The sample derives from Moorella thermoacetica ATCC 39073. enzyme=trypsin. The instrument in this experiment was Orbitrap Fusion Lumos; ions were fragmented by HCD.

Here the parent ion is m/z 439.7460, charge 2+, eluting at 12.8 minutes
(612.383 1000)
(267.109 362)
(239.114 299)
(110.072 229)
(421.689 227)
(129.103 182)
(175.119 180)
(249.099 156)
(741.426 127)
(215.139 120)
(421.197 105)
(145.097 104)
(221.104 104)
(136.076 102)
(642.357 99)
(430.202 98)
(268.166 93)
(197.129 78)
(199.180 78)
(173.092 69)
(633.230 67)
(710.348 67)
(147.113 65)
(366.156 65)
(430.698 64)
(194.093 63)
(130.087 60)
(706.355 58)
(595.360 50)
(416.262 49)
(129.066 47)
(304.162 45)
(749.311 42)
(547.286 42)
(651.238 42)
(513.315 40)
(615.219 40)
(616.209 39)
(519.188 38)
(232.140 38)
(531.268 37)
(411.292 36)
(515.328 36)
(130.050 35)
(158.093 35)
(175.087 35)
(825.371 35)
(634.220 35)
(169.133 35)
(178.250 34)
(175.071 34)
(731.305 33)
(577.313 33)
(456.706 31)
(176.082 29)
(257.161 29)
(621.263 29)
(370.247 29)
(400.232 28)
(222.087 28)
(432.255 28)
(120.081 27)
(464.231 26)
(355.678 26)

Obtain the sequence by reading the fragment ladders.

For the precursor at m/z 439.7460 in charge state 2+, the neutral mass is 877.477 Da.

The y-ion series, read from the C-terminus, with a start of 19.018 (water plus a proton):
y1 175.119: +156.101 = R
y2 232.140: +57.021 = G
y4 416.262: +184.122 = a gap that could be A + L/I
y5 515.328: +99.066 = V
y6 612.383: +97.055 = P
y7 741.426: +129.043 = E
Subtracting the last y ion from MH+: 137.06 = H

The steps fix HEPV<184.122>GR, where a mass stands for residues that they leave open.

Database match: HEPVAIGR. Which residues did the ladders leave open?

- AI: calculated 184.121, observed 184.122
Its calculated mass is 877.477 Da, and the precursor gives 877.477.

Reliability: 0.99
Assigned peaks: 175.12 y1, 232.14 y2, 416.26 y4, 515.33 y5, 612.38 y6, 741.43 y7, 267.11 b2, 158.09 y1-NH3, 595.36 y6-NH3, 249.10 b2-H2O, 239.11 a2, 169.13 PV-CO internal, 197.13 PV internal, 268.17 PVA internal, 110.07 imm(H)